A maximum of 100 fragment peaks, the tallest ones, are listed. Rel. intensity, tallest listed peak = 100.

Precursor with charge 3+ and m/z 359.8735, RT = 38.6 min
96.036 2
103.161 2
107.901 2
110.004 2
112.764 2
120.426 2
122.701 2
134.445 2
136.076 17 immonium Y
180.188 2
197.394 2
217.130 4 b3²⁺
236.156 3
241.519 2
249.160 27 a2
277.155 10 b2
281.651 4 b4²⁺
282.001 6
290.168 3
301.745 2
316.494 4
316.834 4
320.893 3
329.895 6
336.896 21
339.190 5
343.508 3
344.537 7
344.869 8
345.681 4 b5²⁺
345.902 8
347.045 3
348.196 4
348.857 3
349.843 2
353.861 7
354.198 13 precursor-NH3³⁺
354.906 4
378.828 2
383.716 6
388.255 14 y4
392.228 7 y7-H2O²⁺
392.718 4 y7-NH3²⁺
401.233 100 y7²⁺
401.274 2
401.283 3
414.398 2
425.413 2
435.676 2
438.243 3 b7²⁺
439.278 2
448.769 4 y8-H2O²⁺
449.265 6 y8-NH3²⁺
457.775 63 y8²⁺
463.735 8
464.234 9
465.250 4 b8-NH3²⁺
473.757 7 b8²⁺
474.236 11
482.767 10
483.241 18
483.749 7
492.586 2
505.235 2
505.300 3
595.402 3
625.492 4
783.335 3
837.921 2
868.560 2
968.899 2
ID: YLREQGKAL
Conf.: very strong
Chemical formula: C48H80N14O14
Explained intensity: 55%
From protein: Cullin-3 (CUL3, Q13618)
Taxon: Homo sapiens
Measured neutral mass: 1076.599 Da

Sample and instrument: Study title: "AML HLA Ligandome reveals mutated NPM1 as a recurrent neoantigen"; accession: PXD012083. This sample is of Homo sapiens origin. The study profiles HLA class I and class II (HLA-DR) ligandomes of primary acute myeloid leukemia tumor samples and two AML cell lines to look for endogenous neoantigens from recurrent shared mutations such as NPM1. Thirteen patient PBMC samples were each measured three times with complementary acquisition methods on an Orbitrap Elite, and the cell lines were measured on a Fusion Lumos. Recorded for this sample: material: peripheral blood mononuclear cells; clinical group: acute myeloid leukemia; extract: HLA-bound peptides (immunoprecipitation). Proteolytic digestion was not part of the sample preparation. Fragmentation method: CID.